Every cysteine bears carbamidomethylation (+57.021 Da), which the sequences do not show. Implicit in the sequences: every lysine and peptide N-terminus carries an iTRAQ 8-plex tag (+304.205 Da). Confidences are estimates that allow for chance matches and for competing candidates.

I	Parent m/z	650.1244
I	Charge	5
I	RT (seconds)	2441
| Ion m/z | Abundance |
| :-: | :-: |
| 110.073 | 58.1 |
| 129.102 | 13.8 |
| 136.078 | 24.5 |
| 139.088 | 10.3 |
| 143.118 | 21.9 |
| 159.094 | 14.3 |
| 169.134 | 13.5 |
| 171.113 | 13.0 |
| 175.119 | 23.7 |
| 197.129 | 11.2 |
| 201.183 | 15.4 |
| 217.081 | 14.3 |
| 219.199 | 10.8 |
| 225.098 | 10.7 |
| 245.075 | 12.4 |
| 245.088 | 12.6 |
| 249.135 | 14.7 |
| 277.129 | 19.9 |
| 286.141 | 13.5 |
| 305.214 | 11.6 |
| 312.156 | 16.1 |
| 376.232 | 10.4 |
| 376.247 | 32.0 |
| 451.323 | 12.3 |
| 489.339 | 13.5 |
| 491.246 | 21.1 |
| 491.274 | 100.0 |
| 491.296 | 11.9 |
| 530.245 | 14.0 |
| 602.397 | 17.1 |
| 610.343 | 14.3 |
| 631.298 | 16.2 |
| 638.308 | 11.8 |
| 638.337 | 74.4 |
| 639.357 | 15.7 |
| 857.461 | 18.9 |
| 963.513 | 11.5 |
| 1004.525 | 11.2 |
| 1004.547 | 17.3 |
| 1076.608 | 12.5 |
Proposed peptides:
* ADFPVDEELGLDQGDLSHFLLTHSMR | 90%
Elemental formula: C136[13C]7H220N37[15N]O46S
Calculated mass: 3245.5970 Da
Mass error: -3.5 ppm
Source protein: protein disulfide-isomerase (PDIA2, A0ABI7WNV4)
Location: 235-260
Protein's organism: Felis catus
Residues whose order the peaks leave open: P4-H18, H23-M25
Peaks accounted for: imm. H 110.073, int LG-CO 143.118, int PV-CO 169.134, int LG 171.113, y1 175.119, int PV 197.129, int DE-CO 217.081, int SH 225.098, int DE 245.075, int PVD 312.156, b1 376.247, b2 491.274, y4 530.245, a3 610.343, y5 631.298, b3 638.337, y7 857.461, y8 1004.525

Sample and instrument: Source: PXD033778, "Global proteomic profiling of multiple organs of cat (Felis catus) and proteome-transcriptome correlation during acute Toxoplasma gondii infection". The sample material stems from Felis catus. The sample: time: 7 days post-infection. enzyme=trypsin. Analysis was carried out on TripleTOF 5600.